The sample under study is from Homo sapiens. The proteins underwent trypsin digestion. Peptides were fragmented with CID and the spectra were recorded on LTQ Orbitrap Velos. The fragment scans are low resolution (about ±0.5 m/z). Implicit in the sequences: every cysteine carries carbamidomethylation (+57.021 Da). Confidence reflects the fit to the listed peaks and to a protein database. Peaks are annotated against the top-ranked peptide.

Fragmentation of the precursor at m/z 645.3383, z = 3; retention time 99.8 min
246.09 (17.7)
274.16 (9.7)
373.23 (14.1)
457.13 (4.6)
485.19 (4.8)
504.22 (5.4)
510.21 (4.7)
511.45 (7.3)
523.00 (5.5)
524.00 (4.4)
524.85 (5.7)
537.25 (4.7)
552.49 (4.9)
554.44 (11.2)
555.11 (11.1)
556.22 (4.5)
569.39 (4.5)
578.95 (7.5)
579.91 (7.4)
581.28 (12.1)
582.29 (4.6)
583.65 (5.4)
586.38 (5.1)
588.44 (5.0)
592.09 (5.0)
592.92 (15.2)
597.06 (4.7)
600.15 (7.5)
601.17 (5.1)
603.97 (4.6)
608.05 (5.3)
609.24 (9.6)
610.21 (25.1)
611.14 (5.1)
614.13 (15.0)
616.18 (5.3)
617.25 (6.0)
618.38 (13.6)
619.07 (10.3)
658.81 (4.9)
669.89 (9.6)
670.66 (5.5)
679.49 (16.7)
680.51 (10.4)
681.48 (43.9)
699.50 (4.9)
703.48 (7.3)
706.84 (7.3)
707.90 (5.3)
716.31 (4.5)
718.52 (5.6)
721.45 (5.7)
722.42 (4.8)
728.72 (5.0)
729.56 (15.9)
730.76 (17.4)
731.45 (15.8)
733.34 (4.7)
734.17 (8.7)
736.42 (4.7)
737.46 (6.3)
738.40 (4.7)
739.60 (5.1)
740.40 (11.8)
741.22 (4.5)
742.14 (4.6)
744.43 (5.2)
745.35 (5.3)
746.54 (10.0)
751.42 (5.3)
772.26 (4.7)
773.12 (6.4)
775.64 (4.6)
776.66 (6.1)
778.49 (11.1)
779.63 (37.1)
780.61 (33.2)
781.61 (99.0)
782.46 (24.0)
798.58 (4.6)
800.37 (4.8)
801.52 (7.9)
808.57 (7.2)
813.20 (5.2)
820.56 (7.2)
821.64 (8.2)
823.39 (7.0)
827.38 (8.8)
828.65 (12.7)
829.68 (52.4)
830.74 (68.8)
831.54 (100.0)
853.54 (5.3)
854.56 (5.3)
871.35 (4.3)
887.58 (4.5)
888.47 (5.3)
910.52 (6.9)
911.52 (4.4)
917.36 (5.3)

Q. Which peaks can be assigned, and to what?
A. 246.09 -> a2 | 274.16 -> b2 | 373.23 -> b3 | 554.44 -> y17+++ | 581.28 -> y12++ | 681.48 -> y14++ | 730.76 -> y15++ | 740.40 -> y7 | 741.22 -> y7 iso1 | 781.61 -> y16++ | 827.38 -> b17++ | 830.74 -> y17++ or b8 | 853.54 -> y8 | 910.52 -> y9 | 911.52 -> y9 iso1

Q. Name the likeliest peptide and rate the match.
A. CLVTVSIGGHGLGACLGPR(+10)
Estimated probability: 99%